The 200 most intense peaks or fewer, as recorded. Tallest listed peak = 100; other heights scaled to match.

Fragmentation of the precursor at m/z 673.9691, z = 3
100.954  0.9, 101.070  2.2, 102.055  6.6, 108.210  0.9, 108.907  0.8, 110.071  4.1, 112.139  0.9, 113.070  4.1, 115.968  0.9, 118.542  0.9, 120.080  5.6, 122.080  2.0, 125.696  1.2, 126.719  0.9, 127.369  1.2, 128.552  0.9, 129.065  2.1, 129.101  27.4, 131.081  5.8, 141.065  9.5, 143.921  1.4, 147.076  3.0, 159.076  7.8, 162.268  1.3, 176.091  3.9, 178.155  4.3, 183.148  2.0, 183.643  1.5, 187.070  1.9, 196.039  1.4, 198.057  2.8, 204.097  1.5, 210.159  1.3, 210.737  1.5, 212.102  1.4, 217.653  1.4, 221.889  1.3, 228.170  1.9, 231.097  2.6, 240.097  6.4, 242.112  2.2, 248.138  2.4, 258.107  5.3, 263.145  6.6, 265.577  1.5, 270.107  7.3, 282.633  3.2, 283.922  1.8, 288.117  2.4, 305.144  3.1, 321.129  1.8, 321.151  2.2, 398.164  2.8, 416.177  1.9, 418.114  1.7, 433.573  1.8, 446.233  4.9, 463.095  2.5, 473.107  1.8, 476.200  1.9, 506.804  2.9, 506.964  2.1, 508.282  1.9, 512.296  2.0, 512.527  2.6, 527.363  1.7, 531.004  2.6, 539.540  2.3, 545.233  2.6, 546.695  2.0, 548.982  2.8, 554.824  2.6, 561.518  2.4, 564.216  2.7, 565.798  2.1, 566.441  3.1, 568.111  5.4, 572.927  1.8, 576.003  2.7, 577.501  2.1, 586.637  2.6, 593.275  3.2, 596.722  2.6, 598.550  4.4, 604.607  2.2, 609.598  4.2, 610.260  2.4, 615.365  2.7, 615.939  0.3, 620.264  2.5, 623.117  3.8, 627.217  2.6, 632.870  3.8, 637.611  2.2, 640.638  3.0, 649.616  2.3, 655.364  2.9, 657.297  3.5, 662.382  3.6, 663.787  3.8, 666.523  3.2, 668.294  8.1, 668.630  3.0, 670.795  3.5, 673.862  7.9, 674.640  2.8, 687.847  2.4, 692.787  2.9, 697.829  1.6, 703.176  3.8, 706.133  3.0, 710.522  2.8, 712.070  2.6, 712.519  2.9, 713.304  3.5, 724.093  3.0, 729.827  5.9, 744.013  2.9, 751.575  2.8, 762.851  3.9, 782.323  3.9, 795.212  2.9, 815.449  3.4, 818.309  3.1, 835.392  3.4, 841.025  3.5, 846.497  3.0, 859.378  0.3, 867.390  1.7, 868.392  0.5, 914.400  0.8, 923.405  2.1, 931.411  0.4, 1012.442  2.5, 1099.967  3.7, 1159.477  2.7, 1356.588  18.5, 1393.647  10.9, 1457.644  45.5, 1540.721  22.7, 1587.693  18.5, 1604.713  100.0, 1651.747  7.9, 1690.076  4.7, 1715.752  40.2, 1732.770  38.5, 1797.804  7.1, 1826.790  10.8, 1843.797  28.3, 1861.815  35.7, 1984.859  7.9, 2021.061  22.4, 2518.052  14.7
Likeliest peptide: TGEKPYTCQQCGKGFSQAS (very likely, 85%)
Chemical formula: C84H130N24O30S2
Theoretical neutral mass: 2018.8826 Da
Mass error: +1.4 ppm
Share of listed intensity explained: 27%
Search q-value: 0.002
Protein match: Zinc finger protein 235 (ZNF235, A0AAA9TJ99)
Order taken from the database: T1-G2, K4-Q9, Q10-C11, G12-S16, A18-S19
What each peak is: y3 = 305.144, y10 = 1012.442, y16 = 1732.770, y17 = 1861.815, y17^2 = 931.411, b2 = 159.076, b3 = 288.117, b11^2 = 620.264, b16 = 1715.752, b17 = 1843.797, y13-H2O^2 = 663.787, b2-H2O = 141.065, b3-H2O = 270.107, b17-NH3 = 1826.790, a2 = 131.081, parent-NH3^3 = 668.294, internal GE = 187.070, imm(Q) = 101.070, imm(E) = 102.055, imm(F) = 120.080, parent-NH3^3 isotope = 668.630

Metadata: The material is from Bos taurus. Immunopeptidomics of Theileria parva-infected bovine lymphocyte cell lines with defined BoLA genotypes, to identify parasite peptides presented by BoLA-I and BoLA-DR as candidate T-cell antigens. These runs hold BoLA-DR (ILA-21) eluted peptides from individual cell lines, split into pooled odd and even HPLC fractions. Digestion: none; peptides measured without protease treatment.